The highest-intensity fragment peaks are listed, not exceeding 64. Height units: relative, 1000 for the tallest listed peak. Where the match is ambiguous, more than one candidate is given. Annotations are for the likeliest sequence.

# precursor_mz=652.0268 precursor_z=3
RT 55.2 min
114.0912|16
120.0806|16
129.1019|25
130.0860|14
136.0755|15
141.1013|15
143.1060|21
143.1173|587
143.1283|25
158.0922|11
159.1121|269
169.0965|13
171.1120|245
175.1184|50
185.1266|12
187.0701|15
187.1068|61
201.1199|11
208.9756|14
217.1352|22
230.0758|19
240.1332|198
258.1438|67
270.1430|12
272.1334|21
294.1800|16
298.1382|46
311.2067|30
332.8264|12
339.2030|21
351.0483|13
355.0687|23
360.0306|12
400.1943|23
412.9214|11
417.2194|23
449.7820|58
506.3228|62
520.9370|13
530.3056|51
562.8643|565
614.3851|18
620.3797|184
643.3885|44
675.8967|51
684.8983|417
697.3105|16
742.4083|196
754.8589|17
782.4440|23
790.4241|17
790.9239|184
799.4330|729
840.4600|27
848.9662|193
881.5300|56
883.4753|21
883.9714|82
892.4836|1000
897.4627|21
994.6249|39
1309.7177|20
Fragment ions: 175.1184 -> y1, 417.2194 -> y4, 530.3056 -> y5, 643.3885 -> y6, 449.7820 -> y8^2, 506.3228 -> y9^2, 562.8643 -> y10^2, 620.3797 -> y11^2, 684.8983 -> y12^2, 742.4083 -> y13^2, 799.4330 -> y14^2, 848.9662 -> y15^2, 892.4836 -> y16^2, 171.1120 -> b2, 258.1438 -> b3, 158.0922 -> y1-NH3, 272.1334 -> y3-NH3, 400.1943 -> y4-NH3, 881.5300 -> y8-NH3, 675.8967 -> y12-H2O^2, 790.4241 -> y14-H2O^2, 790.9239 -> y14-NH3^2, 840.4600 -> y15-NH3^2, 883.4753 -> y16-H2O^2, 883.9714 -> y16-NH3^2, 240.1332 -> b3-H2O, 339.2030 -> b4-H2O, 697.3105 -> b7-H2O, 143.1173 -> a2, 159.1121 -> VS-CO internal, 169.0965 -> VS-H2O internal, 187.1068 -> VS internal, 230.0758 -> ND internal
Best match: AVSVNDEDLLVRILQGGR
ID confidence: 99%
Runners-up: none
Molecular formula: C83H144N26O28
Calculated monoisotopic mass: 1953.0643 Da
From protein: Fibronectin type 3 and ankyrin repeat domains protein 1 (FANK1, Q8TC84)
Neutral mass: 1953.059 Da
Order not shown by the fragments: A1-V2, V11-R12, Q15-G17

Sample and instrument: Origin (species): Homo sapiens. Peptides were generated by digestion with trypsin. Precursor fragmentation: HCD.